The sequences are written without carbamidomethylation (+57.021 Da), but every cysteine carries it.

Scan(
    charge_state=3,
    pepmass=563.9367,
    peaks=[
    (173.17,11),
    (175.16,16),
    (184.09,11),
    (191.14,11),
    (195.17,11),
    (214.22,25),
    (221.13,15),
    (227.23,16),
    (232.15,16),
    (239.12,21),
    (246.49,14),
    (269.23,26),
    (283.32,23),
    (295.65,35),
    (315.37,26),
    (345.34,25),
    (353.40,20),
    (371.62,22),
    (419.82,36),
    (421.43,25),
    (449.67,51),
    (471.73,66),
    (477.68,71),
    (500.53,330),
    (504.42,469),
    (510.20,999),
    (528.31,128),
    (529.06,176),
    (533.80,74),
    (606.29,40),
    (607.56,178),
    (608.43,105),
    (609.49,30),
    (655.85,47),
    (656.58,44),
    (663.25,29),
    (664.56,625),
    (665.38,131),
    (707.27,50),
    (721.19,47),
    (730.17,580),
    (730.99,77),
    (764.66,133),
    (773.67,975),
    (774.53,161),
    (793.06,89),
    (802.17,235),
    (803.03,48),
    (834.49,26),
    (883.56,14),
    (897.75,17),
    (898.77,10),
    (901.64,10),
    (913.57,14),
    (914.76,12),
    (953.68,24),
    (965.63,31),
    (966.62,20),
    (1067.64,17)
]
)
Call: SGSMNFIDMVEGFKK
Match confidence: 99%
Mods: none | Molecular formula: C74H116N18O23S2 | Monoisotopic mass: 1688.7902 Da | Precursor mass error: -1.1 ppm | Bond coverage: 8 of 14 | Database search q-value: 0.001 | Protein match: Cation channel sperm-associated protein 3 (Catsper3, Q80W99) | Organism: Mus musculus | Neutral mass: 1688.788 Da | Stretches of unproven order: I7-D8, V10-K15
Annotated peaks:
b3-18: 214.22
y7^2: 419.82
y14-18^3: 529.06
y9^2: 533.80
y10^2: 607.56
y11^2: 664.56
y6: 707.27
y12^2: 730.17
y13-18^2: 764.66
y13^2: 773.67
y14-18^2: 793.06
y14^2: 802.17

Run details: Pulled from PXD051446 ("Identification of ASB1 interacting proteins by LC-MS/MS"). This sample is of Mus musculus origin. Experimental condition: material: testis; treatment: anti-ASB1 immunoprecipitation; extract: immunoprecipitate, in-gel tryptic digest. Digestion was done with trypsin. The experiment used LTQ Orbitrap Velos as its mass spectrometer. Fragment masses are of low resolution, good to about 0.5 m/z.